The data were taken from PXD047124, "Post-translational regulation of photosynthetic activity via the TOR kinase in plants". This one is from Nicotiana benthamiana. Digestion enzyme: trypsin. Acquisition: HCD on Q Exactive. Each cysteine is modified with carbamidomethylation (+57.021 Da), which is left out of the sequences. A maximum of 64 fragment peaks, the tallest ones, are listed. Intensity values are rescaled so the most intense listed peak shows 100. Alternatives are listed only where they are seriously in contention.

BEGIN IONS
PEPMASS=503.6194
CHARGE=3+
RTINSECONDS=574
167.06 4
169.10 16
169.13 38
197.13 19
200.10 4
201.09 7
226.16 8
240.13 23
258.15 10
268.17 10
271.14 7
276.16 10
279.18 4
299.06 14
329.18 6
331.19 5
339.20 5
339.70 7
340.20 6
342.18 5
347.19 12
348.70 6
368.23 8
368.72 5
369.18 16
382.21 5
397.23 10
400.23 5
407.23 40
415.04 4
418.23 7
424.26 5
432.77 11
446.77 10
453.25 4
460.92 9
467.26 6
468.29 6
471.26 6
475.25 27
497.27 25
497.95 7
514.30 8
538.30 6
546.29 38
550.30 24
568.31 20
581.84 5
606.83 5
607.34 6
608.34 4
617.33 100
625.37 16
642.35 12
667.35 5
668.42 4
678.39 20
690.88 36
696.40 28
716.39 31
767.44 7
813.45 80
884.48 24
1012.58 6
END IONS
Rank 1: KPAAEKAPVAAGAAEK
Confidence in the match: confident
PTMs: none; Molecular formula: C66H113N19O21; Calculated mass: 1507.8358 Da; Matched intensity: 84%; Order not fixed by the main ion series: E15-K16
Fragment annotation:
ion	m/z
internal PA	169.10
internal PV-CO	169.13
internal PV	197.13
internal AAG	200.10
internal AE	201.09
b2	226.16
b5-H2O^2	240.13
y2-H2O	258.15
internal APV	268.17
internal AAGA	271.14
y2	276.16
b3-H2O	279.18
y3-H2O	329.18
internal APVA	339.20
b7-H2O^2	339.70
y3	347.19
b7^2	348.70
b4	368.23
internal PAAE	369.18
b8^2	397.23
y9^2	407.23
y4	418.23
b9^2	446.77
y15^3	460.92
internal PVAAGA	467.26
y5	475.25
b5	497.27
precursor-NH3^3	497.95
y6	546.29
internal PAAEKA	568.31
b13^2	581.84
y13^2	606.83
b6-NH3	608.34
y7	617.33
b6	625.37
y14^2	642.35
b7-H2O	678.39
y15^2	690.88
b7	696.40
y8	716.39
y9	813.45
y10	884.48
y11	1012.58